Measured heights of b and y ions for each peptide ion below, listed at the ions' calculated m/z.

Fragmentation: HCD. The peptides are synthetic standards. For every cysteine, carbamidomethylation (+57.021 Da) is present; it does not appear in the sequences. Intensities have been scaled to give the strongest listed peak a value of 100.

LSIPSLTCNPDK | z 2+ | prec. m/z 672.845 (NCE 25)
147.113:1 y1,201.123:10 b2,314.207:2 b3,359.193:1 y3,411.260:1 b4,
473.235:1 y4,516.245:100 y9++,572.787:19 y10++,611.376:1 b6,616.303:1 y11++,
633.266:2 y5,734.314:5 y6,847.398:3 y7,934.430:4 y8,1031.483:47 y9,
1144.567:1 y10,1231.599:1 y11

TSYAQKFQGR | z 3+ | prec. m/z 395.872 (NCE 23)
175.119:3 y1,189.087:17 b2,318.185:4 y5++,360.199:5 y3,382.214:8 y6++,
417.733:41 y7++,499.264:100 y8++,507.267:13 y4,542.780:49 y9++,635.362:9 y5,
763.421:4 y6

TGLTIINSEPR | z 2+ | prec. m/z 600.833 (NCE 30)
159.076:30 b2,175.119:78 y1,272.172:41 y2,373.208:16 b4,486.292:9 b5,
488.246:22 y4,602.289:47 y5,715.373:100 y6,828.457:47 y7,929.494:41 b9,
929.505:41 y8

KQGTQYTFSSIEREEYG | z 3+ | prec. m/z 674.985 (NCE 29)
239.103:45 y2,314.182:4 b3,404.203:13 b7++,415.230:6 b4,448.211:6 y7++,
521.254:11 b9++,543.289:31 b5,653.289:18 y5,706.352:23 b6,763.884:6 b13++,
782.332:53 y6,807.400:28 b7,828.405:15 b14++,892.926:100 b15++,895.416:25 y7,
954.468:14 b8,982.448:31 y8,1069.480:43 y9,1216.548:14 y10

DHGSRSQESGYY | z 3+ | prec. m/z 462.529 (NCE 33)
182.081:100 y1,253.093:8 b2,310.115:2 b3,345.145:3 y2,384.673:4 b7++,
449.194:5 b8++,492.710:10 b9++,521.221:27 b10++,602.753:1 b11++,768.338:2 b7,
897.381:1 b8,1041.434:12 b10

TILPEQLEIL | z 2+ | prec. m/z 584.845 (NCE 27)
132.102:91 y1,215.139:58 b2,245.186:85 y2,328.223:29 b3,682.377:35 b6,
795.461:30 b7,924.504:100 b8,1037.588:33 b9